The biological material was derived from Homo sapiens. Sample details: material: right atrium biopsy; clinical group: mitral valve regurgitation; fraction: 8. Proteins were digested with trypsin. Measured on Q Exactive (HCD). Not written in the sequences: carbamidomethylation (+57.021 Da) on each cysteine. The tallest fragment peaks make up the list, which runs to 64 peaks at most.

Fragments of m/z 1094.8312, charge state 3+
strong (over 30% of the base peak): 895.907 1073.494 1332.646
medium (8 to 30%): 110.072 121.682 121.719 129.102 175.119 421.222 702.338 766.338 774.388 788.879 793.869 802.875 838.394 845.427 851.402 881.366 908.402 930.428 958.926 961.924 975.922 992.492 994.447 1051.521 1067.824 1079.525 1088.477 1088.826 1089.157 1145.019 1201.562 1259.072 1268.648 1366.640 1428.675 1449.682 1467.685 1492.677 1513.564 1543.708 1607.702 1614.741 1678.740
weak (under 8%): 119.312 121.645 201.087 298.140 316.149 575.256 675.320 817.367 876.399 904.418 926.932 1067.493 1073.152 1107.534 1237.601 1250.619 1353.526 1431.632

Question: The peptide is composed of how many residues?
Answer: It has 28 residues.

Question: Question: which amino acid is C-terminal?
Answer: R, that is, arginine.

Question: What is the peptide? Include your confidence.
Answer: RQNFEVAFSSAETHADCPQLLDTEDM[Oxidation]VR (confidence 99%)

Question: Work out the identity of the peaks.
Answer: imm H 110.072, y1+ 175.119, int AE 201.087, y3+ 421.222, b5+ 675.320, y6-CH4SO+ 702.338, y6+ 766.338, b6+ 774.388, b14-H2O++ 793.869, b14++ 802.875, y7-CH4SO+ 817.367, b15++ 838.394, b7+ 845.427, y15-CH4SO++ 876.399, y7+ 881.366, b16++ 895.907, y15++ 908.402, y16-CH4SO++ 926.932, y16++ 958.926, b17++ 975.922, b8+ 992.492, y8+ 994.447, parent-CH4SO+++ 1073.494, b9+ 1079.525, b19++ 1088.477, parent-H2O+++ 1088.826, parent-NH3+++ 1089.157, y9+ 1107.534, b20++ 1145.019, b21++ 1201.562, b11+ 1237.601, b22++ 1259.072, y11-CH4SO+ 1268.648, y11+ 1332.646, b12+ 1366.640, y12-CH4SO+ 1428.675, b25++ 1431.632, b13-H2O+ 1449.682, b13+ 1467.685, y12+ 1492.677, y13-CH4SO+ 1543.708, y13+ 1607.702, y14-CH4SO+ 1614.741, y14+ 1678.740

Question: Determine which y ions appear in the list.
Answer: y1, y3, y6, y7, y8, y9, y11, y12, y13, y14, y15 and y16.

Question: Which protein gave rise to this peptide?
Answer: Isoform B2 of Smoothelin (SMTN, P53814-5), residues 857 to 884; number of other genes with the same peptide: 1.